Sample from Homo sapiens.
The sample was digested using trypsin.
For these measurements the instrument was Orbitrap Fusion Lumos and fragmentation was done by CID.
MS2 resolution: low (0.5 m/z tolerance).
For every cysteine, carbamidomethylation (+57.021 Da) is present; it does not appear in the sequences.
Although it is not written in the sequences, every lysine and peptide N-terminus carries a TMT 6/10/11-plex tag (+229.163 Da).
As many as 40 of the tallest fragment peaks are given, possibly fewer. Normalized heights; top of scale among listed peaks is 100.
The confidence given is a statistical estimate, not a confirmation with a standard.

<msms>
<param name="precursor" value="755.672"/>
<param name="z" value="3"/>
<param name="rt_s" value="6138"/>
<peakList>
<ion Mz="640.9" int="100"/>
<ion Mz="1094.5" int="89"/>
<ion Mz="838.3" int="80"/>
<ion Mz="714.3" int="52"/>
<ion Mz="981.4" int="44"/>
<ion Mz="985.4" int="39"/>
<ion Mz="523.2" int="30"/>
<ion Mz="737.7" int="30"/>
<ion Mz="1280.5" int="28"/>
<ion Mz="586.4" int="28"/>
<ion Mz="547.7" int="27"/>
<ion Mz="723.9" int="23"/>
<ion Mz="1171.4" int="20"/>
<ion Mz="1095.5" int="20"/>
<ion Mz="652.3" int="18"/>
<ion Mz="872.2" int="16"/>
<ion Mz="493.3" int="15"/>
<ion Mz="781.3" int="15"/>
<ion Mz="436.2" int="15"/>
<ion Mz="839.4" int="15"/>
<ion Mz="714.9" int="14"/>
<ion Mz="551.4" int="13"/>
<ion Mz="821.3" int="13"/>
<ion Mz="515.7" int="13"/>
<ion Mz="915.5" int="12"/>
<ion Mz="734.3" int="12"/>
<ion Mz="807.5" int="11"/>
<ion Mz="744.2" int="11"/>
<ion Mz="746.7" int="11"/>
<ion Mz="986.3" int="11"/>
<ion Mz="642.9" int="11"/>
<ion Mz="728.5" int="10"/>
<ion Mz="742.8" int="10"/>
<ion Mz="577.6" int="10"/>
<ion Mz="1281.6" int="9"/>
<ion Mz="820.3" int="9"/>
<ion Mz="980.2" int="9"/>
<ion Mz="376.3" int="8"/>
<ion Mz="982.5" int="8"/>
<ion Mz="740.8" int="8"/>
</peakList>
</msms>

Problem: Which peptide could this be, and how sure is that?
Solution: EYGDTGEIWFGEESM[Oxidation]NR
Confidence: very strong, 99%

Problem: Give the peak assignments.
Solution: y3 (436.2); y8^2 (493.3); y4 (523.2); b8^2 (547.7); y9^2 (586.4); b9^2 (640.9); y10^2 (642.9); y5 (652.3); b10^2 (714.3); b11^2 (742.8); y6 (781.3); b12^2 (807.5); y7-18 (820.3); y7-17 (821.3); y7 (838.3); y7 13C (839.4); b13^2 or y15^2 (872.2); b14^2 (915.5); b7 (981.4); b7 13C (982.5); y8 (985.4); y8 13C (986.3); b8 (1094.5); b8 13C (1095.5); y9 (1171.4); b9 (1280.5); b9 13C (1281.6)

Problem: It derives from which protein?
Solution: EEF1A lysine methyltransferase 2 (EEF1AKMT2, Q5JPI9), residues 51 to 67.

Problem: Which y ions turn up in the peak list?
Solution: y3, y4, y5, y6, y7, y8, y9 and y10.

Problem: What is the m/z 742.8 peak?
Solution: The ion at m/z 742.8 is b11^2, corresponding to the first 11 residues (EYGDTGEIWFG), charge 2+.